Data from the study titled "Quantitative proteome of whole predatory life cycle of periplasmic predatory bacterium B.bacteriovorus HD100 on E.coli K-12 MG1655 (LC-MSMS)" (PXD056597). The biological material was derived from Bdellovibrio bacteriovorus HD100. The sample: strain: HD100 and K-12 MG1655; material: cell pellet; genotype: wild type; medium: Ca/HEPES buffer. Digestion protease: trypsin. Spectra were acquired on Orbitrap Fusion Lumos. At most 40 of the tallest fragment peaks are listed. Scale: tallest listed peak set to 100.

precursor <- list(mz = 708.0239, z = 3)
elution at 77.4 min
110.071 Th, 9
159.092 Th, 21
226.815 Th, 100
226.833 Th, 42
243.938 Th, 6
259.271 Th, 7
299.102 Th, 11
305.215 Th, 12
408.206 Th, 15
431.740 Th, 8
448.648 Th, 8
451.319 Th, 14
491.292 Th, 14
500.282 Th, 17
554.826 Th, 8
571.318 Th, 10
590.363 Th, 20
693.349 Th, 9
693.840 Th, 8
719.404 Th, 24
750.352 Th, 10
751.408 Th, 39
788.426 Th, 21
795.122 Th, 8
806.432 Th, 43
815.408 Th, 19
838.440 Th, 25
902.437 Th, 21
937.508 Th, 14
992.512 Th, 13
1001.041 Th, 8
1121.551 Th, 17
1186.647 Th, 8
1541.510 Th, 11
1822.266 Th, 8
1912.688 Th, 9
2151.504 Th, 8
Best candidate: [TMTpro]-WVESWEVSPM[Oxidation]APVER (secure)
Theoretical neutral mass: 2121.0526 Da | Error: -1.3 ppm | Explained intensity: 54% | Precursor neutral mass: 2121.050 Da | Stretches of unproven order: P9-M10, P12-R15
Assignments:
110.071 Th, 9 = n/a
159.092 Th, 21 = immonium W
226.815 Th, 100 = n/a
226.833 Th, 42 = n/a
243.938 Th, 6 = n/a
259.271 Th, 7 = n/a
299.102 Th, 11 = n/a
305.215 Th, 12 = whole tag
408.206 Th, 15 = y7^2
431.740 Th, 8 = n/a
448.648 Th, 8 = n/a
451.319 Th, 14 = n/a
491.292 Th, 14 = b1
500.282 Th, 17 = y4
554.826 Th, 8 = n/a
571.318 Th, 10 = y5
590.363 Th, 20 = b2
693.349 Th, 9 = n/a
693.840 Th, 8 = n/a
719.404 Th, 24 = b3
750.352 Th, 10 = n/a
751.408 Th, 39 = y7-CH4SO
788.426 Th, 21 = b4-H2O
795.122 Th, 8 = n/a
806.432 Th, 43 = b4
815.408 Th, 19 = y7
838.440 Th, 25 = y8-CH4SO
902.437 Th, 21 = y8
937.508 Th, 14 = y9-CH4SO
992.512 Th, 13 = b5
1001.041 Th, 8 = n/a
1121.551 Th, 17 = b6
1186.647 Th, 8 = n/a
1541.510 Th, 11 = n/a
1822.266 Th, 8 = n/a
1912.688 Th, 9 = n/a
2151.504 Th, 8 = n/a